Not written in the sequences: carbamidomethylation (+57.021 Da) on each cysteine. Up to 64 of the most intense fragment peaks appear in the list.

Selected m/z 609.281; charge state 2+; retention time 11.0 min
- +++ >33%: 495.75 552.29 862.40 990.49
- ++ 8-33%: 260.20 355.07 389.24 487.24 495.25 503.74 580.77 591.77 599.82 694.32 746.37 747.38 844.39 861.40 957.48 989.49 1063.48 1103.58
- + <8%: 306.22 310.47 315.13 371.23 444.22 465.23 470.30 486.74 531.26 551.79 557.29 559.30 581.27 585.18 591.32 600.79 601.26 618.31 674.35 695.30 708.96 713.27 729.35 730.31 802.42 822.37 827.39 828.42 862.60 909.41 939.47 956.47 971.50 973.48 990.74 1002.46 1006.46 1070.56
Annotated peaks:
mz,ion
503.74,y9(2+)
1063.48,y10
580.77,y11(2+)
694.32,y6
531.26,y5
444.22,y4
822.37,y7
1006.46,y9
909.41,y8
Best match: GPGPSQYSGPDR
Certainty: 90%
Formula: C51H76N16O19; Calculated monoisotopic mass: 1216.5473 Da; Share of listed intensity explained: 9%; Bonds covered: 8 of 11; Source protein: ATPase (MXAN_3976, Q1D5B7); Order taken from the database: G9-R12

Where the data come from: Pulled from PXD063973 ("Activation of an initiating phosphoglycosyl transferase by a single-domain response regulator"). Species: Myxococcus xanthus DK 1622. Sample details: strain: DK1622 background; material: cells. The digesting enzyme was trypsin. MS/MS on Orbitrap Exploris 480, fragmentation by HCD.